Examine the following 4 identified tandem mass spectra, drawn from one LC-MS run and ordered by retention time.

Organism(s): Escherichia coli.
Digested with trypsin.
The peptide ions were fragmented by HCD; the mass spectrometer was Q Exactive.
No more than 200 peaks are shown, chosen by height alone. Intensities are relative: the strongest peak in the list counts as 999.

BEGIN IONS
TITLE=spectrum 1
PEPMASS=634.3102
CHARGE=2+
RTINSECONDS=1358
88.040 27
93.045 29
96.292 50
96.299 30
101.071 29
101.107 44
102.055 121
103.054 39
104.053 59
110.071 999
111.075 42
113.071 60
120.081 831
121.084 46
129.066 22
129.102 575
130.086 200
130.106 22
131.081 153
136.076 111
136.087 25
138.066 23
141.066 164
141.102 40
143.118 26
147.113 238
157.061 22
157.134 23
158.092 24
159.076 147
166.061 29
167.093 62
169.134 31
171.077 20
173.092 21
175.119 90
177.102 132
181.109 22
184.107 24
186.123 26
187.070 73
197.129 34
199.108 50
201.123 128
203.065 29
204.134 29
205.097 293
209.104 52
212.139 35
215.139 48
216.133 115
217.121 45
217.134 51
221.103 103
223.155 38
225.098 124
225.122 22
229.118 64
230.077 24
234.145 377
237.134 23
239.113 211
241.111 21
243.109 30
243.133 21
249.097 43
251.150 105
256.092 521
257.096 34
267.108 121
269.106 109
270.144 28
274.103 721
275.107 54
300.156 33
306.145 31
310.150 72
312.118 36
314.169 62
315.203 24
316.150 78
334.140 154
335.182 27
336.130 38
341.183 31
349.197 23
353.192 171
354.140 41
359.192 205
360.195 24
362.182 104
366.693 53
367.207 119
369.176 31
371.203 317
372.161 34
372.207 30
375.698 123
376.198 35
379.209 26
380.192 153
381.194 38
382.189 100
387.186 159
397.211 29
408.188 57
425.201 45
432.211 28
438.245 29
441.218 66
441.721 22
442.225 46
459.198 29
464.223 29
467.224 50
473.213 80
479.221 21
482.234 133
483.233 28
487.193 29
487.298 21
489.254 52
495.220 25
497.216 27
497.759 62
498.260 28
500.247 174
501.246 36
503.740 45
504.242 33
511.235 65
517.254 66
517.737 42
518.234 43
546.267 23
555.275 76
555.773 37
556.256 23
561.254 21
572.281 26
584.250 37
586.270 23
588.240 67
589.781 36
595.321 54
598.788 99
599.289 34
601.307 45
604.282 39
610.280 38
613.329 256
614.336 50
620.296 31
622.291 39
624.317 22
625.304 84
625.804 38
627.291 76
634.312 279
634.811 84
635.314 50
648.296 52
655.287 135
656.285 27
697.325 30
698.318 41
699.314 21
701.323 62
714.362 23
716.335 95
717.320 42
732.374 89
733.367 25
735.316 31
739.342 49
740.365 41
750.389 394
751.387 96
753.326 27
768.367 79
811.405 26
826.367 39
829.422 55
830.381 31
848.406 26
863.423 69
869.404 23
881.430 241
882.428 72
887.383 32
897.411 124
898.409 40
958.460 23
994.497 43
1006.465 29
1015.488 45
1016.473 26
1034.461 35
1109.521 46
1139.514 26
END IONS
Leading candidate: ASDLMHLEHSK (near certain)
Peak assignments: 88.040 [Imm-D], 101.107 [Imm-K], 102.055 [Imm-E], 104.053 [Imm-M], 110.071 [Imm-H], 111.075 [Imm-H 13C], 129.102 [y1-H2O], 130.086 [y1-NH3], 130.106 [y1-H2O 13C], 131.081 [a2], 141.066 [b2-H2O], 147.113 [y1], 159.076 [b2], 201.123 [internal-DL-CO], 203.065 [internal-SD], 215.139 [internal-LE-CO], 216.133 [y2-H2O], 217.121 [y2-NH3], 223.155 [internal-HL-CO], 225.098 [internal-HS], 225.122 [internal-LE-H2O], 229.118 [internal-DL], 234.145 [y2], 239.113 [internal-EH-CO], 241.111 [internal-MH-CO], 243.133 [internal-LE], 249.097 [internal-EH-H2O], 251.150 [internal-HL], 256.092 [b3-H2O], 257.096 [b3-H2O 13C], 267.108 [internal-EH], 269.106 [internal-MH], 274.103 [b3], 275.107 [b3 13C], 316.150 [internal-SDL], 336.130 [internal-EHS-H2O], 353.192 [y3-H2O], 354.140 [internal-EHS], 359.192 [a4], 360.195 [a4 13C], 362.182 [internal-HLE-H2O], 366.693 [y6-H2O(2+)], 369.176 [b4-H2O], 371.203 [y3], 372.207 [y3 13C], 375.698 [y6(2+)], 376.198 [y6(2+) 13C], 380.192 [internal-HLE], 381.194 [internal-HLE 13C], 382.189 [internal-LMH], 387.186 [b4], 432.211 [y7-H2O(2+)], 441.218 [y7(2+)], 441.721 [y7(2+) 13C], 467.224 [internal-LEHS], 482.234 [y4-H2O], 483.233 [y4-H2O 13C], 497.216 [internal-DLMH], 497.759 [y8(2+)], 498.260 [y8(2+) 13C], 500.247 [y4], 501.246 [y4 13C], 511.235 [internal-MHLE], 517.254 [internal-HLEH], 517.737 [b9(2+)], 518.234 [b9(2+) 13C], 546.267 [y9-H2O(2+)], 555.275 [y9(2+)], 555.773 [y9(2+) 13C], 561.254 [b10(2+)], 589.781 [y10-H2O(2+)], 595.321 [y5-H2O], 598.788 [y10(2+)], 599.289 [y10(2+) 13C], 613.329 [y5], 614.336 [y5 13C], 625.304 [parent-H2O(2+)], 625.804 [parent-H2O(2+) 13C], 627.291 [a6], 634.312 [parent(2+)], 634.811 [parent(2+) 13C], 635.314 [parent(2+) 13C2], 655.287 [b6], 656.285 [b6 13C], 732.374 [y6-H2O], 733.367 [y6-NH3], 750.389 [y6], 751.387 [y6 13C], 768.367 [b7], 863.423 [y7-H2O], 881.430 [y7], 882.428 [y7 13C], 897.411 [b8], 898.409 [b8 13C], 1034.461 [b9]

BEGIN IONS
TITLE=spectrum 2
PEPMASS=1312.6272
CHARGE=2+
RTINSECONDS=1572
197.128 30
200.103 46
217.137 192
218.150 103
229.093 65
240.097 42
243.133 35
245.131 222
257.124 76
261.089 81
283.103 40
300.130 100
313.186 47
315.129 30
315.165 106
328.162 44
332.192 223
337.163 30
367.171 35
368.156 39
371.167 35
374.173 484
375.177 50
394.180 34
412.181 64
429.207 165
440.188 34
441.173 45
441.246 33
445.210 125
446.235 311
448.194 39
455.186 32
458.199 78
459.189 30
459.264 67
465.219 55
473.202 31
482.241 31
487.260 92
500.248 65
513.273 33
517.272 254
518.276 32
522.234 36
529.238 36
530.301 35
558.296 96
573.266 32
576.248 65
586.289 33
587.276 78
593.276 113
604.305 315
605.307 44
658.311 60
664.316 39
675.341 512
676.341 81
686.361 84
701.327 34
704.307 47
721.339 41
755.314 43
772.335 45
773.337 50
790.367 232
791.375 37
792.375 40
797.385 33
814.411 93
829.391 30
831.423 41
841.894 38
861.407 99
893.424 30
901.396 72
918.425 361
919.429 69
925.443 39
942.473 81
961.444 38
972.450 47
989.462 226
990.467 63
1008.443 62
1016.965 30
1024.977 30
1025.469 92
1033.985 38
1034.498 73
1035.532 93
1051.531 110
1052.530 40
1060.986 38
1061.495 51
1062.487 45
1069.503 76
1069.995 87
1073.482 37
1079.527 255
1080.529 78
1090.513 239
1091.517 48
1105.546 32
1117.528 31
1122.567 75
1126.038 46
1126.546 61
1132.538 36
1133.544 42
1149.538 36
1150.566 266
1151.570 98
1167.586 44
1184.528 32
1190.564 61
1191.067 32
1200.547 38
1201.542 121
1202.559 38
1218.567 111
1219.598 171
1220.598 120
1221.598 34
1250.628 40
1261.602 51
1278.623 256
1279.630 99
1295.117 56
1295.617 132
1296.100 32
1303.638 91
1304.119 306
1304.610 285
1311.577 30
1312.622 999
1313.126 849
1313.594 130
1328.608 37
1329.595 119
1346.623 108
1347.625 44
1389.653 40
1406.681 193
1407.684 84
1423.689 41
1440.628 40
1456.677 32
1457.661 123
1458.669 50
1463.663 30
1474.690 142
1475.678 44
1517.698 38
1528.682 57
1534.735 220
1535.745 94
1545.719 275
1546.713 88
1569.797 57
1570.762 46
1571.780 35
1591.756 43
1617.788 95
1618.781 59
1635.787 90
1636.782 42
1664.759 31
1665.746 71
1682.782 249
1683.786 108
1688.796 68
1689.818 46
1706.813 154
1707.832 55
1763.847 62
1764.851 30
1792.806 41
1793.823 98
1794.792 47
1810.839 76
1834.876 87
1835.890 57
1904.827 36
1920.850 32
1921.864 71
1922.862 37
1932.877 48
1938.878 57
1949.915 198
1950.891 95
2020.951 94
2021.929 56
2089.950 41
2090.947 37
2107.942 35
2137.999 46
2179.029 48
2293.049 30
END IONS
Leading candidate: LMEIAQQQHAQQQTAGADASANNAK (near certain)
Peak assignments: 200.103 [internal-AQ], 217.137 [a2], 218.150 [y2], 229.093 [internal-NN], 243.133 [internal-EI], 245.131 [b2], 257.124 [internal-QQ], 261.089 [internal-ME], 300.130 [internal-ANN], 313.186 [internal-IAQ], 315.129 [internal-AGAD], 315.165 [y3-NH3], 328.162 [internal-AQQ], 332.192 [y3], 337.163 [internal-QHA], 371.167 [internal-ANNA], 374.173 [b3], 375.177 [b3 13C], 394.180 [internal-QQH], 429.207 [y4-NH3], 441.246 [internal-IAQQ], 445.210 [internal-MEIA], 446.235 [y4], 459.264 [a4], 465.219 [internal-QQHA], 487.260 [b4], 500.248 [y5-NH3], 517.272 [y5], 518.276 [y5 13C], 530.301 [a5], 558.296 [b5], 586.289 [y6-H2O], 587.276 [y6-NH3], 604.305 [y6], 605.307 [y6 13C], 658.311 [y7-NH3], 675.341 [y7], 676.341 [y7 13C], 773.337 [y8-NH3], 790.367 [y8], 791.375 [y8 13C], 797.385 [b7-NH3], 814.411 [b7], 841.894 [y17(2+)], 861.407 [y9], 901.396 [y10-NH3], 918.425 [y10], 919.429 [y10 13C], 925.443 [b8-NH3], 942.473 [b8], 961.444 [y19-NH3(2+)], 989.462 [y11], 990.467 [y11 13C], 1024.977 [y20-H2O(2+)], 1025.469 [y20-NH3(2+)], 1033.985 [y20(2+)], 1051.531 [a9], 1052.530 [a9 13C], 1060.986 [y21-NH3(2+)], 1061.495 [y21-NH3(2+) 13C], 1069.503 [y21(2+)], 1073.482 [y12-NH3], 1079.527 [b9], 1080.529 [b9 13C], 1090.513 [y12], 1091.517 [y12 13C], 1117.528 [y22-NH3(2+)], 1122.567 [a10], 1126.038 [y22(2+)], 1126.546 [y22(2+) 13C], 1133.544 [b10-NH3], 1150.566 [b10], 1151.570 [b10 13C], 1190.564 [y23(2+)], 1191.067 [y23(2+) 13C], 1200.547 [y13-H2O], 1201.542 [y13-NH3], 1218.567 [y13], 1250.628 [a11], 1261.602 [b11-NH3], 1278.623 [b11], 1279.630 [b11 13C], 1304.119 [parent-NH3(2+)], 1304.610 [parent-NH3(2+) 13C], 1312.622 [parent(2+)], 1313.126 [parent(2+) 13C], 1328.608 [y14-H2O], 1329.595 [y14-NH3], 1346.623 [y14], 1347.625 [y14 13C], 1389.653 [b12-NH3], 1406.681 [b12], 1407.684 [b12 13C], 1456.677 [y15-H2O], 1457.661 [y15-NH3], 1458.669 [y15-NH3 13C], 1474.690 [y15], 1517.698 [b13-NH3], 1528.682 [y16-NH3], 1534.735 [b13], 1535.745 [b13 13C], 1545.719 [y16], 1546.713 [y16 13C], 1617.788 [b14-H2O], 1618.781 [b14-H2O 13C], 1635.787 [b14], 1636.782 [b14 13C], 1664.759 [y17-H2O], 1665.746 [y17-NH3], 1682.782 [y17], 1683.786 [y17 13C], 1706.813 [b15], 1763.847 [b16], 1764.851 [b16 13C], 1793.823 [y18-NH3], 1810.839 [y18], 1834.876 [b17], 1835.890 [b17 13C], 1921.864 [y19-NH3], 1922.862 [y19-NH3 13C], 1932.877 [b18-NH3], 1938.878 [y19], 1949.915 [b18], 2020.951 [b19], 2089.950 [b20-H2O], 2090.947 [b20-H2O 13C], 2137.999 [y21], 2179.029 [b21], 2293.049 [b22]

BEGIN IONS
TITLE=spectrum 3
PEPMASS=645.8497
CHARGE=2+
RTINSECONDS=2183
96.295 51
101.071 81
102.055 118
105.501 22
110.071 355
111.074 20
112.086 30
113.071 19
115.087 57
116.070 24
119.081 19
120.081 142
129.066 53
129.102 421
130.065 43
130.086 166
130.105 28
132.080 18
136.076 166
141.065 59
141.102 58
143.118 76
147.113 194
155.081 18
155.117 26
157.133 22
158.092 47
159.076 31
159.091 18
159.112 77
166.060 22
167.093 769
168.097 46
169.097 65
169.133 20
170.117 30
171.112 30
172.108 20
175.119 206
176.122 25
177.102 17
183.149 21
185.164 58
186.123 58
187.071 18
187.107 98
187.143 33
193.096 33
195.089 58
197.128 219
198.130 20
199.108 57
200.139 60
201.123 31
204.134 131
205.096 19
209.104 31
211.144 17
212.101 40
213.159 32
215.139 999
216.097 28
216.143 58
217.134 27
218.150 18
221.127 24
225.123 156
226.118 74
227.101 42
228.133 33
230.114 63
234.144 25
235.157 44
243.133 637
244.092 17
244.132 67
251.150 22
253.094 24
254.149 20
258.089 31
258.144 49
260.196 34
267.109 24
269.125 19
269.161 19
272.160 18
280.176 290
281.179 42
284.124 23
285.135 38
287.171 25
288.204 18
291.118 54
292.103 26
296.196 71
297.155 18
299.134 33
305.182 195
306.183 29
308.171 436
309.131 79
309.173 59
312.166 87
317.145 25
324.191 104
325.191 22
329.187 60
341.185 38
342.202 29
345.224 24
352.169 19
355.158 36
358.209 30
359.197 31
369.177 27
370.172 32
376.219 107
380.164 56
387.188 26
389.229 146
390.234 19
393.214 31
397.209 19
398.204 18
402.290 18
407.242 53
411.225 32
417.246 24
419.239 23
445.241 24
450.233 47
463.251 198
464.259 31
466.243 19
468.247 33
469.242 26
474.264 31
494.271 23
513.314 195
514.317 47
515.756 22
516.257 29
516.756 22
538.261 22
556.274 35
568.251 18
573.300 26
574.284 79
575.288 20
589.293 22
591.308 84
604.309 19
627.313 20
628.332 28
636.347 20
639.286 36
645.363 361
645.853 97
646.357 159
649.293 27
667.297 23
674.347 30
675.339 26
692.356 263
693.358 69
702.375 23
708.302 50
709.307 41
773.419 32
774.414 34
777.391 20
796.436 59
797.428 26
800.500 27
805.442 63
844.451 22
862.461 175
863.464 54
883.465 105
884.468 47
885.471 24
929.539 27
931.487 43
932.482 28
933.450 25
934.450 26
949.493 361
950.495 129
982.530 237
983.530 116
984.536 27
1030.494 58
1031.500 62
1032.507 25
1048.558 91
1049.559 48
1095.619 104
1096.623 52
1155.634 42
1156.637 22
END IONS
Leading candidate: ELVSGLTQSATGK (near certain)
Peak assignments: 101.071 [Imm-Q], 102.055 [a1], 129.102 [y1-H2O], 130.086 [y1-NH3], 130.105 [y1-H2O 13C], 147.113 [y1], 186.123 [y2-H2O], 187.107 [y2-NH3], 204.134 [y2], 212.101 [internal-ATG-H2O], 215.139 [a2], 216.143 [a2 13C], 225.123 [b2-H2O], 230.114 [internal-ATG], 243.133 [b2], 254.149 [internal-GLT-H2O], 258.144 [internal-SGL], 272.160 [internal-GLT], 287.171 [y3-H2O], 299.134 [internal-TQS-H2O], 305.182 [y3], 306.183 [y3 13C], 317.145 [internal-TQS], 324.191 [b3-H2O], 342.202 [b3], 358.209 [y4-H2O], 376.219 [y4], 411.225 [b4-H2O], 445.241 [y5-H2O], 463.251 [y5], 466.243 [y10-H2O(2+)], 468.247 [b5-H2O], 573.300 [y6-H2O], 574.284 [y6-NH3], 575.288 [y6-NH3 13C], 591.308 [y6], 674.347 [y7-H2O], 692.356 [y7], 693.358 [y7 13C], 805.442 [y8], 844.451 [y9-H2O], 862.461 [y9], 863.464 [y9 13C], 931.487 [y10-H2O], 932.482 [y10-H2O 13C], 949.493 [y10], 950.495 [y10 13C], 1048.558 [y11], 1049.559 [y11 13C]
Probable second peptide in the scan: GNHAWTLPEESSRPIIK/3 at m/z 645.67, with 260.196 [y2], 309.131 [b3], 380.164 [b4], 667.297 [b6], 800.500 [y7], 929.539 [y8], 1155.634 [y10]

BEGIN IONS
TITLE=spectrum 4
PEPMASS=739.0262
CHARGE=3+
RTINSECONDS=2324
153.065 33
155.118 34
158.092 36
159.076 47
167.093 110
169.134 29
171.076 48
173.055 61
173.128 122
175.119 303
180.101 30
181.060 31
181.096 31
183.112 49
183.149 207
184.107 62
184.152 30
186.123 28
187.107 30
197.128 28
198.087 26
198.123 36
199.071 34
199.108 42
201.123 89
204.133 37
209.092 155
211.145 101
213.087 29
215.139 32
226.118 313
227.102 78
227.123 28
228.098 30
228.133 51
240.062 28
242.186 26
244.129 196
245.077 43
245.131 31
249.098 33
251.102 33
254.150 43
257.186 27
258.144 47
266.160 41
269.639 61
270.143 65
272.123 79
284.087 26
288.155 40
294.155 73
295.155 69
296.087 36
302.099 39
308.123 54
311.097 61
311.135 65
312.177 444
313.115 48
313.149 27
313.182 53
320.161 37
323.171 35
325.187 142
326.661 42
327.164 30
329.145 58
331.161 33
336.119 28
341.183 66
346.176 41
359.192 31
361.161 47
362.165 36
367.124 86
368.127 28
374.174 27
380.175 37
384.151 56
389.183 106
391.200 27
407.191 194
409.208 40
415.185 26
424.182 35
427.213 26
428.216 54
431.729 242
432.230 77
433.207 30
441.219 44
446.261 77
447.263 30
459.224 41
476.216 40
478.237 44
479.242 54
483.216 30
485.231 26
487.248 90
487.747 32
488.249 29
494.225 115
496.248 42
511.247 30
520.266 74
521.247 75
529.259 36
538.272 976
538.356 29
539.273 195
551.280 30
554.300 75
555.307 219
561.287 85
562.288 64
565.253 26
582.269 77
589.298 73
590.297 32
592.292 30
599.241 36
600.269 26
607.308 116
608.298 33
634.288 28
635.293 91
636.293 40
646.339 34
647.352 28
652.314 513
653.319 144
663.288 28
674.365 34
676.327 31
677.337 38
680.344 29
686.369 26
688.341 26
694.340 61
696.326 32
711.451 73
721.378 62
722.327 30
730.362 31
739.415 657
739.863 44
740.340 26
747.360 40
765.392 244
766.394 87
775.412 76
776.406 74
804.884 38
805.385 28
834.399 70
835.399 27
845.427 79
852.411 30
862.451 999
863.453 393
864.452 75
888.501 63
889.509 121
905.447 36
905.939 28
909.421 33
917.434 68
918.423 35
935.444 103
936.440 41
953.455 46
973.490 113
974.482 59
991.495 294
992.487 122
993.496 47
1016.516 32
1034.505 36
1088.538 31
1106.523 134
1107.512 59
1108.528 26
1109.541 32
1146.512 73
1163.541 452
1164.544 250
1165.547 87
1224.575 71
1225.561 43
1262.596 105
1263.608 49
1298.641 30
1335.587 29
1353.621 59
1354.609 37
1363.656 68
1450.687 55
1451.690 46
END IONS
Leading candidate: DKYSISASTVGDEPLNPEHR (near certain)
Peak assignments: 158.092 [y1-NH3], 159.076 [internal-SA], 173.055 [internal-GD], 173.128 [internal-SI-CO], 175.119 [y1], 183.112 [internal-SI-H2O], 183.149 [internal-PL-CO], 184.152 [internal-PL-CO 13C], 201.123 [internal-SI], 211.145 [internal-PL], 226.118 [b2-H2O], 227.102 [b2-NH3], 227.123 [b2-H2O 13C], 228.133 [internal-LN], 244.129 [b2], 245.077 [internal-DE], 245.131 [b2 13C], 251.102 [internal-YS], 258.144 [internal-TVG], 269.639 [y4(2+)], 270.143 [internal-SIS-H2O], 272.123 [internal-VGD], 284.087 [internal-GDE-H2O], 288.155 [internal-SIS], 302.099 [internal-GDE], 312.177 [y2], 313.182 [y2 13C], 325.187 [internal-PLN], 326.661 [y5(2+)], 327.164 [y5(2+) 13C], 359.192 [internal-SISA], 389.183 [b3-H2O], 407.191 [b3], 431.729 [y7(2+)], 432.230 [y7(2+) 13C], 441.219 [y3], 476.216 [b4-H2O], 487.248 [y8-H2O(2+)], 487.747 [y8-H2O(2+) 13C], 488.249 [y8-H2O(2+) 13C2], 494.225 [b4], 496.248 [y8(2+)], 520.266 [y4-H2O], 521.247 [y4-NH3], 538.272 [y4], 539.273 [y4 13C], 551.280 [internal-PLNPE], 582.269 [y10(2+)], 589.298 [b5-H2O], 590.297 [b5-H2O 13C], 607.308 [b5], 635.293 [y5-NH3], 636.293 [y5-NH3 13C], 652.314 [y5], 653.319 [y5 13C], 676.327 [b6-H2O], 688.341 [internal-PLNPEH], 694.340 [b6], 747.360 [b7-H2O], 765.392 [y6], 766.394 [y6 13C], 804.884 [y15(2+)], 805.385 [y15(2+) 13C], 834.399 [b8-H2O], 835.399 [b8-H2O 13C], 845.427 [y7-NH3], 852.411 [b8], 862.451 [y7], 863.453 [y7 13C], 864.452 [y7 13C2], 935.444 [b9-H2O], 936.440 [b9-H2O 13C], 953.455 [b9], 973.490 [y8-H2O], 991.495 [y8], 1034.505 [b10-H2O], 1106.523 [y9], 1109.541 [b11], 1146.512 [y10-NH3], 1163.541 [y10], 1164.544 [y10 13C], 1165.547 [y10 13C2], 1224.575 [b12], 1353.621 [b13], 1363.656 [y12]